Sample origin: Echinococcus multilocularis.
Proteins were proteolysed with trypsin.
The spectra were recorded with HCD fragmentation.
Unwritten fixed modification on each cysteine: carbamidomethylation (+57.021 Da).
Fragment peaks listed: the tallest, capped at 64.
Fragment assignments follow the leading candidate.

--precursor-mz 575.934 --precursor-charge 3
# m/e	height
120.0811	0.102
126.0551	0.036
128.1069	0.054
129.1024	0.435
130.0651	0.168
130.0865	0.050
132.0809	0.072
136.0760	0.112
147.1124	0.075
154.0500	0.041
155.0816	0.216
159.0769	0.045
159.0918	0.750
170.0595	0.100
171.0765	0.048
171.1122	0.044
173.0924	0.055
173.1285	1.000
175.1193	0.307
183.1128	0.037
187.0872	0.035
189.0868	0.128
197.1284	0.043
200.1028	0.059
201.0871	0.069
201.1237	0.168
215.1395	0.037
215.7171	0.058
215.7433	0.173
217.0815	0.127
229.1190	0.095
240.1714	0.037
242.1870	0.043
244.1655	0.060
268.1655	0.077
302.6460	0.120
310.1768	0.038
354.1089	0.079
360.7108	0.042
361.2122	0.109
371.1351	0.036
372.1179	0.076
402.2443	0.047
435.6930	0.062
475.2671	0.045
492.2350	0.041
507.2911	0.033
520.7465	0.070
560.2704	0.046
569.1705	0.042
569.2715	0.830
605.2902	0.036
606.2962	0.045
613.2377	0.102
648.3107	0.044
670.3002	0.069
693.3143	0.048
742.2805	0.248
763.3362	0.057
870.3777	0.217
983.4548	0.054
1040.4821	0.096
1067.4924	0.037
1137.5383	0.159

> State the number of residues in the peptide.
Peptide length = 14 residues.

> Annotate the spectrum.
175.12 y1; 613.24 y4; 742.28 y5; 870.38 y6; 435.69 y6++; 983.45 y7; 492.24 y7++; 1040.48 y8; 520.75 y8++; 1137.54 y9; 569.27 y9++; 670.30 y11++; 763.34 y12++; 201.12 b2; 560.27 y9-H2O++; 183.11 b2-H2O; 173.13 a2; 155.08 internal PG; 171.11 internal GI; 242.19 internal IK; 268.17 internal PGI; 136.08 Y immonium; 159.09 W immonium

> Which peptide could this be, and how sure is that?
SLWSDPGIKECYDR
How sure: almost certain
Competing matches: none